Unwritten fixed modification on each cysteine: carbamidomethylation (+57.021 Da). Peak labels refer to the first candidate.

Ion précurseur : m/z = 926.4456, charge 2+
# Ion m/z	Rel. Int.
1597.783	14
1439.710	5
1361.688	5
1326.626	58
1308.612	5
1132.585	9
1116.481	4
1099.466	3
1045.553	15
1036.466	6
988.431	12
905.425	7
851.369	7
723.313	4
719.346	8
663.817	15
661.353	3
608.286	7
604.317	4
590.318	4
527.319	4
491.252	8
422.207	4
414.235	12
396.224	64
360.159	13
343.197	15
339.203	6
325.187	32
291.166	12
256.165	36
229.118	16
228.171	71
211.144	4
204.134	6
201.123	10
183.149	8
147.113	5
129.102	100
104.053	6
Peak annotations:
- y1 +K, 147.113
- y6, 590.318
- y7 +A, 661.353
- y11, 1045.553
- y12 +S, 1132.585
- y14 +TQ, 1361.688
- b2 +N[Deamidated]I, 229.118
- b3 +M, 360.159
- y1-H2O, 129.102
- a2, 201.123
- immonium M, 104.053
Shortlist:
* N[Deamidated]IMMTQSPSSLAVSAGEK	probable
Mass error: +0.7 ppm
Bond coverage: 8 of 17
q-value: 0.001
Neutral mass: 1850.877 Da

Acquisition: Peptides were generated by digestion with trypsin. Note that the data were acquired on Q Exactive HF with HCD fragmentation.